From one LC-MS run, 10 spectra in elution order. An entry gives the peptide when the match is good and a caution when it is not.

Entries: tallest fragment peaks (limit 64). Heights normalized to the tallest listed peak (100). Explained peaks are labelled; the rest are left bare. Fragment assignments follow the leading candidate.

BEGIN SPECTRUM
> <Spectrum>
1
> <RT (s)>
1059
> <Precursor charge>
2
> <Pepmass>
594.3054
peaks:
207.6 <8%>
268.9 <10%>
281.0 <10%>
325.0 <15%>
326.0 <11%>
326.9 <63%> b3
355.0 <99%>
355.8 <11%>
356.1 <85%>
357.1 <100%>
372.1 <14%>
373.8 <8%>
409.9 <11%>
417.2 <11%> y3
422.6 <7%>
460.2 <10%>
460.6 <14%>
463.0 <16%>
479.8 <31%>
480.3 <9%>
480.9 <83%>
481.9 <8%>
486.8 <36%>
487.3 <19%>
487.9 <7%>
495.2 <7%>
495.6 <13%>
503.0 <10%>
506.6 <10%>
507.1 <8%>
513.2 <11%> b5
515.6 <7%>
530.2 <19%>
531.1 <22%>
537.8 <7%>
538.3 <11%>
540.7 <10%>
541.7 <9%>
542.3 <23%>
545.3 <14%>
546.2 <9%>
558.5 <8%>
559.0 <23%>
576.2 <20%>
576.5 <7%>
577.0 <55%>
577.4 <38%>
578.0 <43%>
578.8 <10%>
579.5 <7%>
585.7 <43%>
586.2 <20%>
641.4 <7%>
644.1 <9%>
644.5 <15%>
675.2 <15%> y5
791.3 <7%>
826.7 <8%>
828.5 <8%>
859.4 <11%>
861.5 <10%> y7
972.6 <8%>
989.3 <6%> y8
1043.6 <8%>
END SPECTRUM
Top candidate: VVQADEENRK
Confidence in the match: 90%
Modifications: none
Mass error: +1.7 ppm
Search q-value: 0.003
Observed mass: 1186.596 Da

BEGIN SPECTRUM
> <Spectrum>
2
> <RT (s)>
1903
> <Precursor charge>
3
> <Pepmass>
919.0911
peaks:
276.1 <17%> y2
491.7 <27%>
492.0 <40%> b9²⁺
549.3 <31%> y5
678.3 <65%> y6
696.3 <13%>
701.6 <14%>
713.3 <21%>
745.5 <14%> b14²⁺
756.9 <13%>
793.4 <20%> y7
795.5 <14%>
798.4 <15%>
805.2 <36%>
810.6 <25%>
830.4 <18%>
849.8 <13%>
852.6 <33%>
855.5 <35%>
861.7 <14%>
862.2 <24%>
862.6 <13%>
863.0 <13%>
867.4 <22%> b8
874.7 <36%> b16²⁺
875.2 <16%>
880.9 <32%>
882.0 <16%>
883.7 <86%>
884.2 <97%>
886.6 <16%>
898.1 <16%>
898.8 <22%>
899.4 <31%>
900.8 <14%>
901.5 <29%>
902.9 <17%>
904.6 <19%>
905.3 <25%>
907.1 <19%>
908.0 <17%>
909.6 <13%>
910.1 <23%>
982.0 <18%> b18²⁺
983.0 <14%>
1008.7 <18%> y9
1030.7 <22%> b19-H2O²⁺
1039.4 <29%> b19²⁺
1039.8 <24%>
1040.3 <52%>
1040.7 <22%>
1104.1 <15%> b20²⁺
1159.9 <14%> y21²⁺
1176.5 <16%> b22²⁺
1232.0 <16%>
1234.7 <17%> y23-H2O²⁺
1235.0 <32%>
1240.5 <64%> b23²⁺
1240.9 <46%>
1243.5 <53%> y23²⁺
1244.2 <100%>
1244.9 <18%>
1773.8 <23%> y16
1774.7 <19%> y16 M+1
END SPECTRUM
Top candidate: IRPAGSREDMTFGAEESKDESGETR
Confidence in the match: 90%
Modifications: none
Mass error: -0.0 ppm
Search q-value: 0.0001
Observed mass: 2754.251 Da

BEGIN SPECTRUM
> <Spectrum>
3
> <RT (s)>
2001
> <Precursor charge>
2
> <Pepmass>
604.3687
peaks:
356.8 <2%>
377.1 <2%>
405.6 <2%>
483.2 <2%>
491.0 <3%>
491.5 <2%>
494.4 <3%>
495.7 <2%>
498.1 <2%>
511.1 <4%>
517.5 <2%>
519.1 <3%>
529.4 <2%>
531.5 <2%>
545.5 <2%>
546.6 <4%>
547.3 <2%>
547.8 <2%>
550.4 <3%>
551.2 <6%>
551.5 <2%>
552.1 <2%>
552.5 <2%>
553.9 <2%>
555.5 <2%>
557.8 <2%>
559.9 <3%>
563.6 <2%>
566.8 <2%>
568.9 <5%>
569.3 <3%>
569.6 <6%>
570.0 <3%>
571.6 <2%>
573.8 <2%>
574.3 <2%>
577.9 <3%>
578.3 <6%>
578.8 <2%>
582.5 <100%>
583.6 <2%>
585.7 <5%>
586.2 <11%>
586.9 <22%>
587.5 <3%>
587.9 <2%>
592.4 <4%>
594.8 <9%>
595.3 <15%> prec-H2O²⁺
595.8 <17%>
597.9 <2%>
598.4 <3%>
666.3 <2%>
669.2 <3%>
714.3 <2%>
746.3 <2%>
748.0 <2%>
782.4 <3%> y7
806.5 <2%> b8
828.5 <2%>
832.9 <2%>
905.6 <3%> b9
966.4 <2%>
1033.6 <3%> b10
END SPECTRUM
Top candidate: TPARLPVAVQR
Confidence in the match: 90%
Modifications: none
Mass error: +2.6 ppm
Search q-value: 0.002
Observed mass: 1206.723 Da

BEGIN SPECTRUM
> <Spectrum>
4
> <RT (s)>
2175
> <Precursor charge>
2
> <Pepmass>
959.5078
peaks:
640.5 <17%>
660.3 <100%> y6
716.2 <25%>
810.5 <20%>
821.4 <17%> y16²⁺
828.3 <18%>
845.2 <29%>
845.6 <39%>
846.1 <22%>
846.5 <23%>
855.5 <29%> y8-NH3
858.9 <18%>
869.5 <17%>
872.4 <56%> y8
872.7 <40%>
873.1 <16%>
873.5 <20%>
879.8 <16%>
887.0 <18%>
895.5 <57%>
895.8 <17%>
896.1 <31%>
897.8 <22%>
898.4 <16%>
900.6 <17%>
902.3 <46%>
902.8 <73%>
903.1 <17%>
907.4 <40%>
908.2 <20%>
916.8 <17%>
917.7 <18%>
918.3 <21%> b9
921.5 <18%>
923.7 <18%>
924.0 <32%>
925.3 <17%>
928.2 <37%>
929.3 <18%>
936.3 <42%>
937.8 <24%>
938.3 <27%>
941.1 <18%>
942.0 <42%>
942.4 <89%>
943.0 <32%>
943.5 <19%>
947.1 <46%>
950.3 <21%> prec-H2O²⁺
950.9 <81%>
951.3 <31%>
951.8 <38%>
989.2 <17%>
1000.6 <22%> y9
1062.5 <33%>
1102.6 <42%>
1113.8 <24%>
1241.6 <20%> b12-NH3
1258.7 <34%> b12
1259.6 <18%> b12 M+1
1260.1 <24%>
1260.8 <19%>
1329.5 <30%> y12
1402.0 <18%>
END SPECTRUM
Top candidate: EFVAAASELKPDSGVNRK
Confidence in the match: 90%
Modifications: none
Mass error: +2.8 ppm
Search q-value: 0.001
Observed mass: 1917.001 Da

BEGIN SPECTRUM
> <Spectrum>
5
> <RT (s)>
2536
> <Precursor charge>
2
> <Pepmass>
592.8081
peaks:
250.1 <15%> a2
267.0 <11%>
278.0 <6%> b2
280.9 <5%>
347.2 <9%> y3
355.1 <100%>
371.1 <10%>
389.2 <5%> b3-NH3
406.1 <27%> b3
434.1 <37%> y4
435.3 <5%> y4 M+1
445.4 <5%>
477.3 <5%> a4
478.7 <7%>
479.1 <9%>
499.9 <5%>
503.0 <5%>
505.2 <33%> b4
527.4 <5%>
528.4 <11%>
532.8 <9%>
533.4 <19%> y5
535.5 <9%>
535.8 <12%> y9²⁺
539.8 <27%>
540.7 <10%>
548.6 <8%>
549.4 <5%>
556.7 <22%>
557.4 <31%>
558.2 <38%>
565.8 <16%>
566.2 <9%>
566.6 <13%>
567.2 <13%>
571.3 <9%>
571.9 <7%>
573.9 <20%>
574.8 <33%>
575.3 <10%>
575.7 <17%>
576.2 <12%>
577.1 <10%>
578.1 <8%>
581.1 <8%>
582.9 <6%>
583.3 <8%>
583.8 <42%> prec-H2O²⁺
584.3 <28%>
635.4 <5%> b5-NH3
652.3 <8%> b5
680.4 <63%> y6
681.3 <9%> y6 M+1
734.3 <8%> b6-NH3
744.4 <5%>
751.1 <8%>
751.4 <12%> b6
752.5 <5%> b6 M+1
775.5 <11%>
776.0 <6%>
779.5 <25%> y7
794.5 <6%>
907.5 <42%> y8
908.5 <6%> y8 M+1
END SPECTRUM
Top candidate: NYQVFVSTAR
Confidence in the match: 99%
Modifications: none
Mass error: +2.6 ppm
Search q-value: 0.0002
Protein: Ubiquitin-conjugating enzyme E2 27 (UBC27, Q9FI61)
Observed mass: 1183.602 Da

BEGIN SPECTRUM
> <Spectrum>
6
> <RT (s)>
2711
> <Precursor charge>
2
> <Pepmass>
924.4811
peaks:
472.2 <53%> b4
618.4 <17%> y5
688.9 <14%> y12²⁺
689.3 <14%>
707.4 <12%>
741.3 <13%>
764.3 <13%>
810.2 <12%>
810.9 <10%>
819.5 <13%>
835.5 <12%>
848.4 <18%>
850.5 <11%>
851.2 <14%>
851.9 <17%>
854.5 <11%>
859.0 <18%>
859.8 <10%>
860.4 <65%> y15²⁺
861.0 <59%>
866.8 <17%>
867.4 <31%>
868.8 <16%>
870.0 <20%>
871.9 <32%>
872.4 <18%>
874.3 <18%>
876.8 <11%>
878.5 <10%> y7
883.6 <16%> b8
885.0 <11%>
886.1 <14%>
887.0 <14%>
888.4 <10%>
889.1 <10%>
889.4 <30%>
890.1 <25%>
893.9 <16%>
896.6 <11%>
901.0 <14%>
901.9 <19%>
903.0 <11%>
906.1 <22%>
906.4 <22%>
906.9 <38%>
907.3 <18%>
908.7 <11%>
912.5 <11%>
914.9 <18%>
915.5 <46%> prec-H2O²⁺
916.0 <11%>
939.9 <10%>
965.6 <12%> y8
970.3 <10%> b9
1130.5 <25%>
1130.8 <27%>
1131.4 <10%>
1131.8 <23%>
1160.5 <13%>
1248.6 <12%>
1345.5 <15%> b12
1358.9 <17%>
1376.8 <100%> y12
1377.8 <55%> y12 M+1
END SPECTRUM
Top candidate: KLDDPENASFLDSIRK
Confidence in the match: 90%
Modifications: none
Mass error: +2.8 ppm
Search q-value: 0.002
Observed mass: 1846.948 Da

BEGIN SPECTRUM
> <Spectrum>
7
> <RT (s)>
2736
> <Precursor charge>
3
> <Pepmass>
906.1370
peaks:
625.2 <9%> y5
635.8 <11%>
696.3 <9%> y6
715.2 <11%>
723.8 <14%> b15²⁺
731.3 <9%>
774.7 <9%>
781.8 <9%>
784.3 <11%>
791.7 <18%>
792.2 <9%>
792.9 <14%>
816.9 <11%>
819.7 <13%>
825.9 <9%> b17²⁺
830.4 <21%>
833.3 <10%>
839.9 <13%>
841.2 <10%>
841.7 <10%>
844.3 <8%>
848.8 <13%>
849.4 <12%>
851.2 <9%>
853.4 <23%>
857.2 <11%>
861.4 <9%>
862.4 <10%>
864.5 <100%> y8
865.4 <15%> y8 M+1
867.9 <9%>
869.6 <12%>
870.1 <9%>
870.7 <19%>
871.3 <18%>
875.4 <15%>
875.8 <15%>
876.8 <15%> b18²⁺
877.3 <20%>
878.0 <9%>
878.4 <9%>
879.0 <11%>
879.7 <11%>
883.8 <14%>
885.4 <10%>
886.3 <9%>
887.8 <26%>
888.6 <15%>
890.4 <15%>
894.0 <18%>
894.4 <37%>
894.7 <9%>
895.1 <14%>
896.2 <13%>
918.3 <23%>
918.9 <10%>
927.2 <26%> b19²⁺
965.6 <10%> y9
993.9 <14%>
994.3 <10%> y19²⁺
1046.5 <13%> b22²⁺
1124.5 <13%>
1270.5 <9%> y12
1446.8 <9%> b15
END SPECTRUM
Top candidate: NAGQSGNTPPRVPAVFGTTPAAPQQPR
Confidence in the match: 90%
Modifications: none
Mass error: +1.9 ppm
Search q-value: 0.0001
Observed mass: 2715.389 Da

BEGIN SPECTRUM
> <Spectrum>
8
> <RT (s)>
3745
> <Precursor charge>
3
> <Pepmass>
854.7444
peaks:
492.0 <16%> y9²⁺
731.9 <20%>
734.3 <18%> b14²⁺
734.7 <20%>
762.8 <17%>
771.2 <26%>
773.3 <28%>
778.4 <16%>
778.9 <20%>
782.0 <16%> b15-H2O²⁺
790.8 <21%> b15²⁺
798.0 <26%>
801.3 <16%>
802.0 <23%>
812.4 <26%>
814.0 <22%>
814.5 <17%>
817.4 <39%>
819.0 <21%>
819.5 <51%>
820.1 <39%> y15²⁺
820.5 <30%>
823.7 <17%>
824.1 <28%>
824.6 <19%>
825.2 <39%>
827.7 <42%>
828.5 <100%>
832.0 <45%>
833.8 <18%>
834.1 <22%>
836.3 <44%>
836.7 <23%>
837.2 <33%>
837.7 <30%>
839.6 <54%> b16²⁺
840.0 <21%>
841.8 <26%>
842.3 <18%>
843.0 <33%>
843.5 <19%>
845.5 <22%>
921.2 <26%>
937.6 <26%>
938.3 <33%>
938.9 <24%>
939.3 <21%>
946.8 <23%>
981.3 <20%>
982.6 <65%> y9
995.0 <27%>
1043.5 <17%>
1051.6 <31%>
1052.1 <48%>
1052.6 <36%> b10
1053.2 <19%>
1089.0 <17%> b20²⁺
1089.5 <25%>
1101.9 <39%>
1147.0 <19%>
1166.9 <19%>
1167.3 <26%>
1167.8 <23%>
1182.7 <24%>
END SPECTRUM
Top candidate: ENNGYSTTGQQSEALPVWITGPGR
Confidence in the match: 60%
Observed mass: 2561.211 Da

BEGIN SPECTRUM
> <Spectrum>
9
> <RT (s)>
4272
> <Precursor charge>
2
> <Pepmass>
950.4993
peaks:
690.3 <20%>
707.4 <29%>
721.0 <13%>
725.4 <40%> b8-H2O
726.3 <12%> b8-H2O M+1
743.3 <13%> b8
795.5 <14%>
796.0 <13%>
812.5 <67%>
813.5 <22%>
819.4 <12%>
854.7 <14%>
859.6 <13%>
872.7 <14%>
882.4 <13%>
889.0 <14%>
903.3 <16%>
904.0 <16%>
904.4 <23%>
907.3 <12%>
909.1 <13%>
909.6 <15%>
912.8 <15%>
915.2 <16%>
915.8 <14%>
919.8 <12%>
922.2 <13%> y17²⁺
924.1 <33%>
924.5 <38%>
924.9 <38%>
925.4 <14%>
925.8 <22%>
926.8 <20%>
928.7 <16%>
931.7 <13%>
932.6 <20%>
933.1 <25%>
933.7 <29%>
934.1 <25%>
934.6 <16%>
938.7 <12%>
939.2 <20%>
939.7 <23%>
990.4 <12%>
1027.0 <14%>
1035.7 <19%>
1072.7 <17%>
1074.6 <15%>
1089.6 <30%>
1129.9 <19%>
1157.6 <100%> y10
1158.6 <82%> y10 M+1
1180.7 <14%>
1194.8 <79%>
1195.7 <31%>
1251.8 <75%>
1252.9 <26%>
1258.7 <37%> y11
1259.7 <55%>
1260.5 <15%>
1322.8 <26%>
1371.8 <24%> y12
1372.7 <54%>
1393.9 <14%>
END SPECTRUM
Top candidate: GTIASVITPAFFNSIM[Oxidation]SK
Confidence in the match: 60%
Other contenders: RAIIGHFHRAM[Oxidation]SGQFR (15%)
The evidence is split between these peptides.
Observed mass: 1898.984 Da

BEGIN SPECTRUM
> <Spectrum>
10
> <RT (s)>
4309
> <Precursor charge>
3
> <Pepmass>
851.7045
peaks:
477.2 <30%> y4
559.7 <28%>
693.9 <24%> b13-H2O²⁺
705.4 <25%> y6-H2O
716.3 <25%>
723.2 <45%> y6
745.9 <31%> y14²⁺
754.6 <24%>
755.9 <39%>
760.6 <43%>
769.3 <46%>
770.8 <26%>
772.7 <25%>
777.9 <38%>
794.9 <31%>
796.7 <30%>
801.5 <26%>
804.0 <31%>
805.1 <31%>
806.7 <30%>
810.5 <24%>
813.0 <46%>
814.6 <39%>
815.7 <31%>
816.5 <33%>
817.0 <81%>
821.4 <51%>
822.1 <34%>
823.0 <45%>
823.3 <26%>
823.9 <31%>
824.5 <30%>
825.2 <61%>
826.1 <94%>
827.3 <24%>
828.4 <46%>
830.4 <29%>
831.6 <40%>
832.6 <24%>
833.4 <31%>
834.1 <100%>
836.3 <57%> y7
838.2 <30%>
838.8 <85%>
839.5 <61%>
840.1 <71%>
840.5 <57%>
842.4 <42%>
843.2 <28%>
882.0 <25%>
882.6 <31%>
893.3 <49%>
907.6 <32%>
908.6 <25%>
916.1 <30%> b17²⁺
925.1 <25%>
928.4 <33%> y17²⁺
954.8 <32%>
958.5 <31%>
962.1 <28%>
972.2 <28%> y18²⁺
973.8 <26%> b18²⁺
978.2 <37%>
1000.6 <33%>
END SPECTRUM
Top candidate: C[Carbamidomethyl]FGFVSYDSQAAAQNAIDMMNGR
Confidence in the match: 90%
Modifications: carbamidomethylation on C1
Mass error: +1.3 ppm
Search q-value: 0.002
Observed mass: 2552.092 Da

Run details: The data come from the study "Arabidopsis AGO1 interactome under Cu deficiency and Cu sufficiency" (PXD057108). Sample species: Arabidopsis thaliana. Experimental condition: strain: Col-0; material: seedlings; time: 12 days growth; extract: Strep-Tactin affinity purification of TST-AGO1 complexes. The proteins had been digested by trypsin. Acquisition: CID on Orbitrap Fusion. Fragment masses are of low resolution, good to about 0.5 m/z.